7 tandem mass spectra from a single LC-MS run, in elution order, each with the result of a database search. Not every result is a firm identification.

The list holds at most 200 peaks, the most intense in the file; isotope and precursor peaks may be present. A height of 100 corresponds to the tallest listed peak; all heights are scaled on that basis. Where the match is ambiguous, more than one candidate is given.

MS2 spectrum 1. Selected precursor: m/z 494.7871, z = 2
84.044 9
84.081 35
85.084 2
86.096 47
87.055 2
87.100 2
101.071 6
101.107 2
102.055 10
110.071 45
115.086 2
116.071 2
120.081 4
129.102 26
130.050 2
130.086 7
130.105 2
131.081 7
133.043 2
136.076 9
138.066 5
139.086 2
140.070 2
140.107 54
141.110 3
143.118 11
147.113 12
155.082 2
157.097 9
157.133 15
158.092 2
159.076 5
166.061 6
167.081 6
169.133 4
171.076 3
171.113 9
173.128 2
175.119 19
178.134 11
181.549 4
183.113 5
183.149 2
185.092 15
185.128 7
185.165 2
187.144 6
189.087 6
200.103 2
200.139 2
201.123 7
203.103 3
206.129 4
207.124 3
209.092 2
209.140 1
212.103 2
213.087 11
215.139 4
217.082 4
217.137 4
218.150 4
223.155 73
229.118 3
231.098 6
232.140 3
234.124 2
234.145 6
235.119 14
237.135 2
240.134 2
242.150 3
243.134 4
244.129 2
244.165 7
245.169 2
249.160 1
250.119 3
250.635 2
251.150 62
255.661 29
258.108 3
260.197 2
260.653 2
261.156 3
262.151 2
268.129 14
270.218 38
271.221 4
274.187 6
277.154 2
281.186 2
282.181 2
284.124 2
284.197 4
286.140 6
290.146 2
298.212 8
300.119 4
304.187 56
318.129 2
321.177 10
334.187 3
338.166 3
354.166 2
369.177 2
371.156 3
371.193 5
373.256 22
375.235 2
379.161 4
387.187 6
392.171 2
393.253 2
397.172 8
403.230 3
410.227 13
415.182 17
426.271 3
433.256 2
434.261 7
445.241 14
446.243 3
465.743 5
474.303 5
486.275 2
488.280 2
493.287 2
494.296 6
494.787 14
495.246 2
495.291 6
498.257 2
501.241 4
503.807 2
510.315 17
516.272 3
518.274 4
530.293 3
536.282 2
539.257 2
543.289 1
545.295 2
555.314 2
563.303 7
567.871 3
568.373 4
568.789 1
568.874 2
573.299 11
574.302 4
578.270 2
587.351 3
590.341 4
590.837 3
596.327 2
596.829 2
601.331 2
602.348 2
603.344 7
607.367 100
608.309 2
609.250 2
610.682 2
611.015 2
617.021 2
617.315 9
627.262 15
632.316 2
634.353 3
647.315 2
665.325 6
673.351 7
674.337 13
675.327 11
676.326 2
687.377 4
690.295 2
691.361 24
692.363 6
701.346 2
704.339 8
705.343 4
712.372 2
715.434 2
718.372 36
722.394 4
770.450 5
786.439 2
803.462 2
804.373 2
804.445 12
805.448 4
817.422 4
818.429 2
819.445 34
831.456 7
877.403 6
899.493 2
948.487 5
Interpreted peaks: 147.11: y1, 234.15: y2, 321.18: y3, 434.26: y4, 563.30: y5, 691.36: y6, 804.45: y7, 298.21: b2, 426.27: b3, 555.31: b4, 129.10: y1-H2O, 130.09: y1-NH3, 545.30: y5-H2O, 673.35: y6-H2O, 674.34: y6-NH3, 786.44: y7-H2O, 281.19: b2-NH3, 157.13: a1, 270.22: a2, 486.28: p-NH3^2+, 494.79: p^2+, 84.04: imm. E-H2O, 84.08: imm. K-NH3, 86.10: imm. L/I, 101.07: imm. Q, 101.11: imm. K, 102.06: imm. E, 85.08: imm. K-NH3 M+1, 87.10: imm. L/I M+1, 130.11: y1-H2O M+1, 271.22: a2 M+1, 495.29: p^2+ M+1, 692.36: y6 M+1, 805.45: y7 M+1
Peptide matches:
- K[Propionyl]LQELSSK 0.75

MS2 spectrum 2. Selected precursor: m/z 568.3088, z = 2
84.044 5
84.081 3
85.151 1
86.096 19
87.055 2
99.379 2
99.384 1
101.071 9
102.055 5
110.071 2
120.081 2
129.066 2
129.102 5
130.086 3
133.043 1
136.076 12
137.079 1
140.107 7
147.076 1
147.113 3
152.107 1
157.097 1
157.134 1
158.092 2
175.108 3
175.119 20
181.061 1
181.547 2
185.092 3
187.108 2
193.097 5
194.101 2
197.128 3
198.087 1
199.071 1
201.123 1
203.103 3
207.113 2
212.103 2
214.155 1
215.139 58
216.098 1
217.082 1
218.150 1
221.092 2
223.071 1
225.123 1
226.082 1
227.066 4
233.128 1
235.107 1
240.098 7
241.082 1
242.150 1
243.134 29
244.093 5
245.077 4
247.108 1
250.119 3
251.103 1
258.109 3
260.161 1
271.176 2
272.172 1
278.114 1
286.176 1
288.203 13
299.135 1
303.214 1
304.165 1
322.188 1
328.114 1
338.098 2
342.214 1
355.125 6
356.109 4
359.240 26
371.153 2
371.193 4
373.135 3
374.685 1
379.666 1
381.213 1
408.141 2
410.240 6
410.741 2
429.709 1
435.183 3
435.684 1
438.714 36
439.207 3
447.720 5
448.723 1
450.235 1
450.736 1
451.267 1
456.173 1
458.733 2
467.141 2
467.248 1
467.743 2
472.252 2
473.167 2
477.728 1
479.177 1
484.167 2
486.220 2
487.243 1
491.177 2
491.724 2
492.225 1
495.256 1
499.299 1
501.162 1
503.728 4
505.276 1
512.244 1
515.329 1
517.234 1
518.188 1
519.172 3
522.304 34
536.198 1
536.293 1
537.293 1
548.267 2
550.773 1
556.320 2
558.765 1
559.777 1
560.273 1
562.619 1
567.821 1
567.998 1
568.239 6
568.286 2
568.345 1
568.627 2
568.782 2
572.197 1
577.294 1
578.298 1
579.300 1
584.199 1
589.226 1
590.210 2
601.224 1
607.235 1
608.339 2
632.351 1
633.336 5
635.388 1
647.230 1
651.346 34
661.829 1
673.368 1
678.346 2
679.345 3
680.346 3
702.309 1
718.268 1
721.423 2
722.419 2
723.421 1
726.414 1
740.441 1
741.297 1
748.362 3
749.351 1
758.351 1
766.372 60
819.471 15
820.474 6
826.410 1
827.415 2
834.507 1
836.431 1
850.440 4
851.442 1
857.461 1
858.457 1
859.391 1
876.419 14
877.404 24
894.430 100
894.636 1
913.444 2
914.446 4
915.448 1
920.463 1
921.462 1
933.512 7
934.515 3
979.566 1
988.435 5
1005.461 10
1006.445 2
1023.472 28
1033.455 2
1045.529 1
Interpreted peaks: 175.12: y1, 288.20: y2, 451.27: y3, 635.39: y4, 722.42: y5, 819.47: y6, 410.24: y6^2+, 933.51: y7, 203.10: b2, 158.09: y1-NH3, 271.18: y2-NH3, 185.09: b2-H2O, 299.14: b3-H2O, 472.25: b8-H2O^2+, 175.11: a2, 86.10: imm. L/I, 87.06: imm. N, 136.08: imm. Y, 137.08: imm. Y M+1, 410.74: y6^2+ M+1, 723.42: y5 M+1, 820.47: y6 M+1, 934.52: y7 M+1
Peptide matches:
- TTNPSK[Propionyl]YIR 0.40

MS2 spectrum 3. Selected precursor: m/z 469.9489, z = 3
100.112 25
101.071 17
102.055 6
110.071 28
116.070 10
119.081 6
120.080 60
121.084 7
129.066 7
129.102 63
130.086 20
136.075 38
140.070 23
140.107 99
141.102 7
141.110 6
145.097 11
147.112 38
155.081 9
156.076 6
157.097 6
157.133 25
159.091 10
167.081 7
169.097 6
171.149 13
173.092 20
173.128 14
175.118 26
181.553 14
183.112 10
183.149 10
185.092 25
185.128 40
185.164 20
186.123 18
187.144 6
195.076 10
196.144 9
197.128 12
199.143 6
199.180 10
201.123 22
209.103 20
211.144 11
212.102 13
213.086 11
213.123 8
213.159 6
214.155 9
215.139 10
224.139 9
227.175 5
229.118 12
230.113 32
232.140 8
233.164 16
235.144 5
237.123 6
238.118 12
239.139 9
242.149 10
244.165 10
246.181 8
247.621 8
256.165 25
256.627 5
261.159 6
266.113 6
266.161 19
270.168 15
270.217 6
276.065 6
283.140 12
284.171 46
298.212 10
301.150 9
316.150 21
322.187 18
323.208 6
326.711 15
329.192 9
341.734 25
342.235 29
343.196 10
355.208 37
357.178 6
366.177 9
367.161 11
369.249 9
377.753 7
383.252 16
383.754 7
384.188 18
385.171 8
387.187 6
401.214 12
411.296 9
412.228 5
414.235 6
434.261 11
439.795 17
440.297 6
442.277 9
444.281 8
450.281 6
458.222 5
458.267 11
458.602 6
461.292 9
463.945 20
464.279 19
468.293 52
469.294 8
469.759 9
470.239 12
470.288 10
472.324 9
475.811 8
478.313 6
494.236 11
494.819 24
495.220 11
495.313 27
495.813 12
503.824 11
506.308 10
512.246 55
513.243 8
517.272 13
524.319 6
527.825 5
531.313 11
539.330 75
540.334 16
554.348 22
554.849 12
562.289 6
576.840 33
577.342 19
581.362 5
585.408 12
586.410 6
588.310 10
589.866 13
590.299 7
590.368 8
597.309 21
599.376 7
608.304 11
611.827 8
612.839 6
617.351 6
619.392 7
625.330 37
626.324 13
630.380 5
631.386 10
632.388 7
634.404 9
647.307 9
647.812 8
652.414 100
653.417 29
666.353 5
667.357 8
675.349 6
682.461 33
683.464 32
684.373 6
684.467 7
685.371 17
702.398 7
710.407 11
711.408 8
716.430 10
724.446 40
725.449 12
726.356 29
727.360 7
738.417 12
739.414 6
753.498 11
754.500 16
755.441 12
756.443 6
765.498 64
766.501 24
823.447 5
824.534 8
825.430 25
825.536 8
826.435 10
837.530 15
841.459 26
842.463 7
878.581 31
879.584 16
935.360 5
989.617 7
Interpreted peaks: 147.11: y1, 284.17: y2, 355.21: y3, 468.29: y4, 652.41: y5, 326.71: y5^2+, 765.50: y6, 383.25: y6^2+, 878.58: y7, 439.80: y7^2+, 503.82: y8^2+, 554.35: y9^2+, 589.87: y10^2+, 230.11: b2, 301.15: b3, 129.10: y1-H2O, 130.09: y1-NH3, 266.16: y2-H2O, 450.28: y4-H2O, 989.62: y8-NH3, 495.31: y8-NH3^2+, 631.39: y11-H2O^2+, 212.10: b2-H2O, 213.09: b2-NH3, 283.14: b3-H2O, 384.19: b4-H2O, 385.17: b4-NH3, 512.25: b5-H2O, 625.33: b6-H2O, 738.42: b7-H2O, 101.07: a1, 463.95: p-H2O^3+, 322.19: int. LAH, 343.20: int. TQL, 369.25: int. K[Propionyl]LA, 411.30: int. LLK[Propionyl], 414.24: int. ATQL, 506.31: int. K[Propionyl]LAH, 110.07: imm. H, 383.75: y6^2+ M+1, 440.30: y7^2+ M+1, 464.28: p-H2O^3+ M+1, 469.29: y4 M+1, 495.81: y8-NH3^2+ M+1, 554.85: y9^2+ M+1, 590.37: y10^2+ M+1, 653.42: y5 M+1, 739.41: b7-H2O M+1, 766.50: y6 M+1, 879.58: y7 M+1
Peptide matches:
- QTATQLLK[Propionyl]LAHK 0.90

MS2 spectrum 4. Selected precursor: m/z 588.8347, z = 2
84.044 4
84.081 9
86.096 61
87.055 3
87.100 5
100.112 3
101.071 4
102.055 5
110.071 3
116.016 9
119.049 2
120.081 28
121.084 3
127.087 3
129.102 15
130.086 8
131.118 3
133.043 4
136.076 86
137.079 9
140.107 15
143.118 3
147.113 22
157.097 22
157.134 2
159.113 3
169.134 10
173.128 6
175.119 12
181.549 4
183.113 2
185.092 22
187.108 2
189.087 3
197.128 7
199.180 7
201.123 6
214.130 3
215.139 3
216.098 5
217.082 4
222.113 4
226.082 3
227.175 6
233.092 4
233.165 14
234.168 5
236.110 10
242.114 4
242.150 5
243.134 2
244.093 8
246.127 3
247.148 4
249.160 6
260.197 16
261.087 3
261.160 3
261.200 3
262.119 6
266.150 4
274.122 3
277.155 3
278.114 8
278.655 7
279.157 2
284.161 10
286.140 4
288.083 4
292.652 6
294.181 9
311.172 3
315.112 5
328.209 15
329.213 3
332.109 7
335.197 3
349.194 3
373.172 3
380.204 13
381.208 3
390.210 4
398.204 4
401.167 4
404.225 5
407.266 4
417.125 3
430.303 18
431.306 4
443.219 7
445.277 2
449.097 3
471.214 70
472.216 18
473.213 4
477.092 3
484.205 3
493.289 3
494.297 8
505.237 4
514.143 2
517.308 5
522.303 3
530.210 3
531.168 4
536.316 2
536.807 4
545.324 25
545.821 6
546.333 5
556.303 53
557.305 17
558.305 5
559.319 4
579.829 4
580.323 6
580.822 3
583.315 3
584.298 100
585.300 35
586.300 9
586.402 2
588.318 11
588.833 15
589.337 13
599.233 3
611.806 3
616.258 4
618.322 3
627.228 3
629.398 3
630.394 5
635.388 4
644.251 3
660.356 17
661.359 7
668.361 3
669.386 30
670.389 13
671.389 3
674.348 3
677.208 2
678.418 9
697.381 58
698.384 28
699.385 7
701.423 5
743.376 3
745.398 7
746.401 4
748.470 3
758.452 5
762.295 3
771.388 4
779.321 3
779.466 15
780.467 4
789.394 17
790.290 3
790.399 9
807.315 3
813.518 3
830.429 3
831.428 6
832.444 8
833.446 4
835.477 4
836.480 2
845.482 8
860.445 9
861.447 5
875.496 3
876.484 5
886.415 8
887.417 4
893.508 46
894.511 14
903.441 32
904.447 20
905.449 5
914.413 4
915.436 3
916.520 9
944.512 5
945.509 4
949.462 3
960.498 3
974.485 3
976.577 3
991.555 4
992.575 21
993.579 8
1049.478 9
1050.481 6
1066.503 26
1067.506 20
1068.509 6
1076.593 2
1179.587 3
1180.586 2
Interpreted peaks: 147.11: y1, 294.18: y2, 407.27: y3, 494.30: y4, 678.42: y5, 779.47: y6, 893.51: y7, 992.58: y8, 545.32: y9^2+, 185.09: b2, 284.16: b3, 398.20: b4, 129.10: y1-H2O, 130.09: y1-NH3, 277.16: y2-NH3, 875.50: y7-H2O, 876.48: y7-NH3, 536.32: y9-H2O^2+, 536.81: y9-NH3^2+, 266.15: b3-H2O, 157.10: a2, 579.83: p-H2O^2+, 580.32: p-NH3^2+, 588.83: p^2+, 311.17: int. PVN, 84.08: imm. K-NH3, 86.10: imm. L/I, 87.06: imm. N, 120.08: imm. F, 87.10: imm. L/I M+1, 121.08: imm. F M+1, 545.82: y9^2+ M+1, 580.82: p-NH3^2+ M+1, 589.34: p^2+ M+1, 780.47: y6 M+1, 894.51: y7 M+1, 993.58: y8 M+1
Peptide matches:
- SPVNTK[Propionyl]SLFK 0.90

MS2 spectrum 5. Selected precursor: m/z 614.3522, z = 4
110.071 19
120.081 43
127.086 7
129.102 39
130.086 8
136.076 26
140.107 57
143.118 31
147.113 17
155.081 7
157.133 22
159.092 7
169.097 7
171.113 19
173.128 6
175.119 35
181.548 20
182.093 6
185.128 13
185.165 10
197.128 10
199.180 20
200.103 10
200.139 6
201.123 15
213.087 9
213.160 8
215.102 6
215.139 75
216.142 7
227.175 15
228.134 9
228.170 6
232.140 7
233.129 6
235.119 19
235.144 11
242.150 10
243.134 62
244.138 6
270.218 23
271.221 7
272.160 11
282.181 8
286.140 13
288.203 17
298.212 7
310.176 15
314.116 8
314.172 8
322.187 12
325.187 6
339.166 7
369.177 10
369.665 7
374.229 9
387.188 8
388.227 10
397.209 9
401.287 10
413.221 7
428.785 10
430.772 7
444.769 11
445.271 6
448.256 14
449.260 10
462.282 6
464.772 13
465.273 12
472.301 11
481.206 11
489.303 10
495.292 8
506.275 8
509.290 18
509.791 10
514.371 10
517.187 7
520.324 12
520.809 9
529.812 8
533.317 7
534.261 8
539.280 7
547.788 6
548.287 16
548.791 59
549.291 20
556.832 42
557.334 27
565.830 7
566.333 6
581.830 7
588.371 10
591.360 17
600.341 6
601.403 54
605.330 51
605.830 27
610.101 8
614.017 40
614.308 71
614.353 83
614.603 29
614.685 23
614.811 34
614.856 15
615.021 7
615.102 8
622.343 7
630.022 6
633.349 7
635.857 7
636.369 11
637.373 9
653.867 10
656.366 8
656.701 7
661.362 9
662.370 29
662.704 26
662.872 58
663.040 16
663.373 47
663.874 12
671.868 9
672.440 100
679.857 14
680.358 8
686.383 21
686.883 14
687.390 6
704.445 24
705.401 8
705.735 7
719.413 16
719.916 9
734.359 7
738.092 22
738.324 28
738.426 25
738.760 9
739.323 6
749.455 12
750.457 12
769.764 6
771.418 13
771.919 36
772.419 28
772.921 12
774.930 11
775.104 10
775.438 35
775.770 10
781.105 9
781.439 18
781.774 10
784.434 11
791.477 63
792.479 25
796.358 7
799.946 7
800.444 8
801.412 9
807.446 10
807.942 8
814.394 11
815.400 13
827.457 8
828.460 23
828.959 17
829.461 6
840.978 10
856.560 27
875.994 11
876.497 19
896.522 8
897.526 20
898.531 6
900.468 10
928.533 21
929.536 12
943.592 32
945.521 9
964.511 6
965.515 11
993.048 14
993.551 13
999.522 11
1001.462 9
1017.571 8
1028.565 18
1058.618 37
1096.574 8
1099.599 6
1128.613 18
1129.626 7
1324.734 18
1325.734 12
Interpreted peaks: 175.12: y1, 520.32: y4, 591.36: y5, 704.45: y6, 791.48: y7, 928.53: y8, 464.77: y8^2+, 556.83: y9^2+, 1324.73: y11, 662.87: y11^2+, 719.41: y12^2+, 630.02: y16^3+, 993.05: y17^2+, 662.37: y17^3+, 738.09: y19^3+, 781.11: y20^3+, 243.13: b2, 775.44: b7, 388.23: b7^2+, 444.77: b8^2+, 1017.57: b9, 509.29: b9^2+, 565.83: b10^2+, 671.87: b12^2+, 653.87: y11-H2O^2+, 774.93: y13-H2O^2+, 215.14: a2, 610.10: p-NH3^4+, 614.35: p^4+, 272.16: int. SLA, 314.17: int. ALE, 322.19: int. HAL, 397.21: int. PDK[Propionyl], 462.28: int. VKPH, 661.36: int. PHALEL, 110.07: imm. H, 120.08: imm. F, 216.14: a2 M+1, 244.14: b2 M+1, 445.27: b8^2+ M+1, 465.27: y8^2+ M+1, 509.79: b9^2+ M+1, 557.33: y9^2+ M+1, 566.33: b10^2+ M+1, 614.60: p^4+ M+1, 614.86: p^4+ M+2, 615.10: p^4+ M+3, 662.70: y17^3+ M+1, 663.04: y17^3+ M+2, 663.37: y11^2+ M+1, 663.87: y11^2+ M+2, 719.92: y12^2+ M+1, 738.43: y19^3+ M+1, 738.76: y19^3+ M+2, 781.44: y20^3+ M+1, 781.77: y20^3+ M+2, 792.48: y7 M+1, 929.54: y8 M+1, 993.55: y17^2+ M+1, 1325.73: y11 M+1
Peptide matches:
- LEVKPHALELPDK[Propionyl]HSLAFVVR 0.90

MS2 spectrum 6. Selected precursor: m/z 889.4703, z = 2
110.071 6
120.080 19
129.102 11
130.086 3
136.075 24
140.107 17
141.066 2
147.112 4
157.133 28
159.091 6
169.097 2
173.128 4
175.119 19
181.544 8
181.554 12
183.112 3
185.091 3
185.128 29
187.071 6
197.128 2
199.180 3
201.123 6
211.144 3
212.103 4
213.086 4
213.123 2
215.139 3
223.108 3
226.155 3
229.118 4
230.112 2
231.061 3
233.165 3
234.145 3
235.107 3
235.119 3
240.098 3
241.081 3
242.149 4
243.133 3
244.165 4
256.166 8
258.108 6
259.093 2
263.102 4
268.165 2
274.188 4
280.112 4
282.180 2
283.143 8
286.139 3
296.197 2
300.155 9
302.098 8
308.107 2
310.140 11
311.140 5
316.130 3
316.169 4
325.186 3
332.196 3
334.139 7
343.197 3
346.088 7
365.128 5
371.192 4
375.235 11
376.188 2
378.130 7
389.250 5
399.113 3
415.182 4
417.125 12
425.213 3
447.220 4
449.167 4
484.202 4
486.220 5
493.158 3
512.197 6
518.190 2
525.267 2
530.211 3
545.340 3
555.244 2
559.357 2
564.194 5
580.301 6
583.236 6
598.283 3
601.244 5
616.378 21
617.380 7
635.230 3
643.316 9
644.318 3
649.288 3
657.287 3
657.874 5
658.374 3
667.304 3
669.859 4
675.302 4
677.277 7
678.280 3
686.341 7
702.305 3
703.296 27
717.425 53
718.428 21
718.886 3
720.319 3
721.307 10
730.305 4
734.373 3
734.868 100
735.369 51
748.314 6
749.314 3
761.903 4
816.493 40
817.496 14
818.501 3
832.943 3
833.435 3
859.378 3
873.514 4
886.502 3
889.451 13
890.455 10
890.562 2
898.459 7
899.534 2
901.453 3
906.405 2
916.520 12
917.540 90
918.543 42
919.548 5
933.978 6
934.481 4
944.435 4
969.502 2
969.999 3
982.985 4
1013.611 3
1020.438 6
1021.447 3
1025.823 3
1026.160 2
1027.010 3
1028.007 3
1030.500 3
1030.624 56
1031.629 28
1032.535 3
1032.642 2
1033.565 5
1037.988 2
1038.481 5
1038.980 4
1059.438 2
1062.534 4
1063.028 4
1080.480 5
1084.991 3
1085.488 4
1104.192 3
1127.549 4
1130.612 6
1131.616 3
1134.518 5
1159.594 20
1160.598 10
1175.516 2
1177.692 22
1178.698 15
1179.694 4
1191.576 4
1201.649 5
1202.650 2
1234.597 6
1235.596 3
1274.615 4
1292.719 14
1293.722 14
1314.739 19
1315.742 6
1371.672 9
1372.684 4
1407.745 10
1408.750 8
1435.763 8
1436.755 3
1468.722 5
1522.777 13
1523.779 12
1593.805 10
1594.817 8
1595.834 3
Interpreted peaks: 175.12: y1, 274.19: y2, 375.24: y3, 559.36: y4, 616.38: y5, 717.43: y6, 816.49: y7, 917.54: y8, 1030.62: y9, 1177.69: y10, 1292.72: y11, 1407.75: y12, 1522.78: y13, 1593.81: y14, 185.13: b2, 256.17: b3, 371.19: b4, 486.22: b5, 601.24: b6, 748.31: b7, 899.53: y8-H2O, 583.24: b6-H2O, 730.31: b7-H2O, 944.44: b9-H2O, 157.13: a2, 343.20: a4, 720.32: a7, 173.13: int. TV-CO, 183.11: int. TV-H2O, 187.07: int. AD, 197.13: int. LT-H2O, 201.12: int. TV, 215.14: int. LT, 231.06: int. DD, 235.11: int. DF-CO, 242.15: int. GK[Propionyl], 263.10: int. DF, 300.16: int. LAD, 302.10: int. ADD, 346.09: int. DDD, 376.19: int. DFL, 378.13: int. DDF, 415.18: int. LADD, 417.13: int. ADDD, 493.16: int. DDDF, 120.08: imm. F, 617.38: y5 M+1, 718.43: y6 M+1, 749.31: b7 M+1, 817.50: y7 M+1, 818.50: y7 M+2, 918.54: y8 M+1, 919.55: y8 M+2, 1031.63: y9 M+1, 1178.70: y10 M+1, 1179.69: y10 M+2, 1293.72: y11 M+1, 1408.75: y12 M+1, 1523.78: y13 M+1, 1594.82: y14 M+1, 1595.83: y14 M+2
Peptide matches:
- ALADDDFLTVTGK[Propionyl]TVR 0.90

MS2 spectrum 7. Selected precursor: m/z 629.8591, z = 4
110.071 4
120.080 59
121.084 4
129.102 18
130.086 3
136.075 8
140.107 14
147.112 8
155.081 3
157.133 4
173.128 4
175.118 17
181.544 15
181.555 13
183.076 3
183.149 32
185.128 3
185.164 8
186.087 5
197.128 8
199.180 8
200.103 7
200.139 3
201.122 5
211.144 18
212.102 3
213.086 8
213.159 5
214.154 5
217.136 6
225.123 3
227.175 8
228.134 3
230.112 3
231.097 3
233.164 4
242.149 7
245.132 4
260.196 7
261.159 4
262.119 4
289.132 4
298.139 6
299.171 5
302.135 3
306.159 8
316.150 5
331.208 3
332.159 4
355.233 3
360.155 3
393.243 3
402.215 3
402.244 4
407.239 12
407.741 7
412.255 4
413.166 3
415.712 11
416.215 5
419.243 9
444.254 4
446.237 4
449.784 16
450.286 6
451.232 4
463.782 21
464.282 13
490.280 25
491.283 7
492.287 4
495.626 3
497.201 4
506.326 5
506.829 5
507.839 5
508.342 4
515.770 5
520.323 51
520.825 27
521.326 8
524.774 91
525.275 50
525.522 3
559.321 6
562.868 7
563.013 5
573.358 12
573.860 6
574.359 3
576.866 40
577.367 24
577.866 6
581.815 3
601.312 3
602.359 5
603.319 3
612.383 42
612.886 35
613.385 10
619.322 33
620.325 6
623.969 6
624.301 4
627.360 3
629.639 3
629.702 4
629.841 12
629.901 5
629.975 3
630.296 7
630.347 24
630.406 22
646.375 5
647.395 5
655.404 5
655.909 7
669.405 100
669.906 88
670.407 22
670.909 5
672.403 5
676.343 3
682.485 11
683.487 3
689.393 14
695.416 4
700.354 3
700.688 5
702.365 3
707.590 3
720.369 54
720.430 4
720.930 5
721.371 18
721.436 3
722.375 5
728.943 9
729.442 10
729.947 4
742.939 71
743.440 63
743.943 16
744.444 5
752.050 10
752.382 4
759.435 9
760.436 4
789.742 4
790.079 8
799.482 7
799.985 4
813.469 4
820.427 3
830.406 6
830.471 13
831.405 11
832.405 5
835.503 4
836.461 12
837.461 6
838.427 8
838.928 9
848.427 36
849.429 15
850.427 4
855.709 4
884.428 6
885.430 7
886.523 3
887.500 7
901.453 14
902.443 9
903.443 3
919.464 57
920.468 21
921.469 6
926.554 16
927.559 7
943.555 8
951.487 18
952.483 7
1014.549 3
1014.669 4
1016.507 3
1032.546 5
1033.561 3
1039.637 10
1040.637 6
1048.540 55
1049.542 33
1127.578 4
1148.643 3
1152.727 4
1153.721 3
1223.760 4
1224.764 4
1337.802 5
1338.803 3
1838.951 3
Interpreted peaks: 175.12: y1, 306.16: y2, 419.24: y3, 490.28: y4, 619.32: y5, 720.37: y6, 848.43: y7, 919.46: y8, 1032.55: y9, 242.15: b2, 355.23: b3, 813.47: b6, 407.24: b6^2+, 926.55: b7, 463.78: b7^2+, 1039.64: b8, 520.32: b8^2+, 1152.73: b9, 576.87: b9^2+, 1223.76: b10, 612.38: b10^2+, 1337.80: b11, 669.41: b11^2+, 742.94: b12^2+, 495.63: b12^3+, 799.48: b13^2+, 289.13: y2-NH3, 402.22: y3-NH3, 601.31: y5-H2O, 702.37: y6-H2O, 831.41: y7-NH3, 415.71: y7-H2O^2+, 901.45: y8-H2O, 902.44: y8-NH3, 451.23: y8-H2O^2+, 225.12: b2-NH3, 157.13: a1, 214.15: a2, 185.13: int. LA, 186.09: int. AN, 199.18: int. IL-CO, 200.10: int. AQ, 212.10: int. QT-H2O, 213.09: int. TE-H2O, 217.14: int. LM-CO, 227.18: int. IL, 230.11: int. QT, 231.10: int. TE, 233.16: int. FL-CO, 245.13: int. LM, 261.16: int. FL, 262.12: int. NF, 299.17: int. LAN, 302.14: int. TEA, 412.26: int. LLAN, 446.24: int. LANF, 110.07: imm. H, 120.08: imm. F, 121.08: imm. F M+1, 407.74: b6^2+ M+1, 416.22: y7-H2O^2+ M+1, 464.28: b7^2+ M+1, 491.28: y4 M+1, 492.29: y4 M+2, 520.83: b8^2+ M+1, 521.33: b8^2+ M+2, 577.37: b9^2+ M+1, 577.87: b9^2+ M+2, 612.89: b10^2+ M+1, 613.39: b10^2+ M+2, 620.33: y5 M+1, 669.91: b11^2+ M+1, 670.41: b11^2+ M+2, 670.91: b11^2+ M+3, 721.37: y6 M+1, 722.38: y6 M+2, 743.44: b12^2+ M+1, 743.94: b12^2+ M+2, 744.44: b12^2+ M+3, 799.99: b13^2+ M+1, 832.41: y7-NH3 M+1, 849.43: y7 M+1, 850.43: y7 M+2, 903.44: y8-NH3 M+1, 920.47: y8 M+1, 921.47: y8 M+2, 927.56: b7 M+1, 1040.64: b8 M+1, 1153.72: b9 M+1, 1224.76: b10 M+1, 1338.80: b11 M+1
Peptide matches:
- K[Propionyl]GLHHK[Propionyl]ILLANFLAQTEALMR 0.70
- [Propionyl]-KGLHHK[Propionyl]ILLANFLAQTEALMR 0.10
Too few site-determining ions to place the modification firmly.

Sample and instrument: The study's record names Escherichia coli and Homo sapiens. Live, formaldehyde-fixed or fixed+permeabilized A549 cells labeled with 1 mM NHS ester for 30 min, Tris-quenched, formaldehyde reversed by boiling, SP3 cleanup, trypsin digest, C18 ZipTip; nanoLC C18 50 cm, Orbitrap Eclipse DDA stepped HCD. Peptides were produced with trypsin as the protease. Spectra from Orbitrap Eclipse, fragmentation method HCD.